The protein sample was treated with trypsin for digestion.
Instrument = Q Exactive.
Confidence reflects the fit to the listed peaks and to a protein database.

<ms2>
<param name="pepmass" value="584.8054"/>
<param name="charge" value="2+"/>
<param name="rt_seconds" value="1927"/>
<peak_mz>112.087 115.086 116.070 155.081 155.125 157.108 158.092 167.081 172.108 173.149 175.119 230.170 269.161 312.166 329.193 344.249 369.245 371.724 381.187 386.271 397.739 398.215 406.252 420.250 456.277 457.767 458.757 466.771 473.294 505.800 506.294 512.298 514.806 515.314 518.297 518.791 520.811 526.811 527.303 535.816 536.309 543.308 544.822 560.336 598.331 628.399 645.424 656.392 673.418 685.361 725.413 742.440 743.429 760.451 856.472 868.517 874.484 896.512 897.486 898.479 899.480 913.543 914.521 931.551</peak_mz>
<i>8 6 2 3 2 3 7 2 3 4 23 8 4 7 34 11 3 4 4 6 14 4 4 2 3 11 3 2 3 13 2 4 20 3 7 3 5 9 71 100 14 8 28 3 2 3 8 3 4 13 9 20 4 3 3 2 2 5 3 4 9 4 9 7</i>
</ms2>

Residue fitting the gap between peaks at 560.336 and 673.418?
The observed gap, 113.082, agrees with the residue mass of leucine or isoleucine (L/I), 113.084.

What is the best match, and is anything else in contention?
(tmt)-RSSLS(ph)PGR, secure, 99%

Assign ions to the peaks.
112.087 R-NH3 immonium | 155.081 internal-PG | 157.108 y1-H2O+ | 158.092 y1-NH3+ | 175.119 y1+ | 230.170 tag ion | 312.166 y3-NH3+ | 329.193 y3+ | 371.724 b5-H3PO4++ | 386.271 b1+ | 398.215 y4-H3PO4+ | 420.250 b6-H3PO4++ | 456.277 b2-NH3+ | 535.816 p-H3PO4++ | 543.308 b3-NH3+ | 560.336 b3+ | 598.331 y6-H3PO4+ | 645.424 a4+ | 656.392 b4-NH3+ | 673.418 b4+ | 685.361 y7-H3PO4+ | 742.440 b5-H3PO4+ | 896.512 b7-H3PO4+

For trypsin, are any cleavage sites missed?
Yes, 1; the enzyme did not cut after R1.

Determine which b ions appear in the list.
b1, b3 and b4.

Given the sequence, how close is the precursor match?
We calculate m/z 584.8055, so the error is -0.2 ppm.

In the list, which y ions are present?
y1 and y3.